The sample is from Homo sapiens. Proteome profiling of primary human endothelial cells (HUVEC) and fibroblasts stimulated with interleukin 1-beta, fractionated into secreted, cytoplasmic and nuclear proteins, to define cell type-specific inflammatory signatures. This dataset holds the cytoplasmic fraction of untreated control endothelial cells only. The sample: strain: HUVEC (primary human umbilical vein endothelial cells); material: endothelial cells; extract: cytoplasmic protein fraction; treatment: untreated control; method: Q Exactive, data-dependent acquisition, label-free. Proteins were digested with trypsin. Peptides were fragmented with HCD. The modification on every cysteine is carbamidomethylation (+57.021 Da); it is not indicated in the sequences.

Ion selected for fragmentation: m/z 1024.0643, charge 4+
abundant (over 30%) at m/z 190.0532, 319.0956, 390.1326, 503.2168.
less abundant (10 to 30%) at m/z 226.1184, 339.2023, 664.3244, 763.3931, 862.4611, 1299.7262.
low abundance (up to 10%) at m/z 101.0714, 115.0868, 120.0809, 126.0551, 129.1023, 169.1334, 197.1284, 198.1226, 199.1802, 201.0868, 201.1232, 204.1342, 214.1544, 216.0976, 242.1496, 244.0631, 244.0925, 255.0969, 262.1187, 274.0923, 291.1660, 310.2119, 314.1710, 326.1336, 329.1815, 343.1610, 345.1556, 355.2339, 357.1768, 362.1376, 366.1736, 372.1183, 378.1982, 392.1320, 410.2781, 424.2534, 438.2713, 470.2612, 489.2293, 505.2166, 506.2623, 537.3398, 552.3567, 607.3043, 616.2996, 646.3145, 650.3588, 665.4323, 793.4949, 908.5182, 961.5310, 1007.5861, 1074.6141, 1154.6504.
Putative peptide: (ac)-M(ox)EALIPVINKLQDVFNTVGADIIQLPQIVVVGTQSSGK
Conf.: probable, 90%
PTMs: acetylation on the N-terminus and oxidation on M1; Theoretical neutral mass: 4092.2181 Da; Share of listed intensity explained: 89%; Protein: Dynamin-1-like protein (DNM1L, O00429); Protein positions: 1-38; Organism: Homo sapiens; Stretches of unproven order: P6-L25, P26-Q27, T33-Q34, G37-K38
Interpreted peaks: 204.1342 y2, 291.1660 y3, 378.1982 y4, 607.3043 y6, 664.3244 y7, 763.3931 y8, 862.4611 y9, 961.5310 y10, 1074.6141 y11, 1299.7262 y13, 190.0532 b1, 319.0956 b2, 390.1326 b3, 503.2168 b4, 616.2996 b5, 129.1023 y1-18, 489.2293 y5-17, 646.3145 y7-18, 255.0969 b2-64, 326.1336 b3-64, 372.1183 b3-18, 362.1376 a3, 169.1334 internal PV-28, 197.1284 internal PV, 198.1226 internal PQ-28, 201.0868 internal EA, 201.1232 internal TV, 214.1544 internal LQ-28, 216.0976 internal NT, 226.1184 internal PQ, 242.1496 internal LQ, 244.0925 internal QD, 262.1187 internal FN, 310.2119 internal IPV, 314.1710 internal EAL, 329.1815 internal TVGA, 339.2023 internal QLP, 343.1610 internal QDV, 355.2339 internal IIQ, 357.1768 internal LQD, 424.2534 internal PVIN, 438.2713 internal PQIV, 470.2612 internal DIIQ, 537.3398 internal PQIVV, 665.4323 internal PVINKL, 101.0714 immonium Q, 120.0809 immonium F